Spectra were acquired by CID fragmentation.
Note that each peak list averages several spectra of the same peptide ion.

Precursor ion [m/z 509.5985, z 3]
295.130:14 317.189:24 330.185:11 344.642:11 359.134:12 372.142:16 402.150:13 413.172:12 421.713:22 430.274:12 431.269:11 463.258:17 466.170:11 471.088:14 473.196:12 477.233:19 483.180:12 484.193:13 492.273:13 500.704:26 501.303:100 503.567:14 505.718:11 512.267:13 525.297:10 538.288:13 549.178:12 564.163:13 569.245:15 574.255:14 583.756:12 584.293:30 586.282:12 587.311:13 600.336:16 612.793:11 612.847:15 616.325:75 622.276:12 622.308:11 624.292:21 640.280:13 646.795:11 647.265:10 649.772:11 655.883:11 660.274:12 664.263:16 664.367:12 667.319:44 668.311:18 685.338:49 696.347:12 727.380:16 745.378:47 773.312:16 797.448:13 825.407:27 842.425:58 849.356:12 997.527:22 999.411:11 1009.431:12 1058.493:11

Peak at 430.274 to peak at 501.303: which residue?
Gap 71.029: alanine (A), residue mass 71.037.

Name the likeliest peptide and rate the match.
VLANADTPEDALAAR (very high)

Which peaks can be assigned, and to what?
317.19 = y3; 372.14 = internal-ANAD; 402.15 = internal-NADT; 421.71 = y8^2; 430.27 = y4; 501.30 = y5; 584.29 = b6; 616.33 = y6; 622.28 = y12^2; 667.32 = b7-H2O; 668.31 = b7-NH3; 685.34 = b7; 745.38 = y7; 825.41 = y8-NH3; 842.43 = y8; 1009.43 = b10-NH3; 1058.49 = y10

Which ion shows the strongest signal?
The ion at m/z 501.303 is y5, corresponding to the last 5 residues (ALAAR), charge 1+.

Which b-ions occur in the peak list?
b6 and b7.

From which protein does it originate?
Pyruvate, phosphate dikinase 2 (PPDK2, Q42368), residues 546 to 560.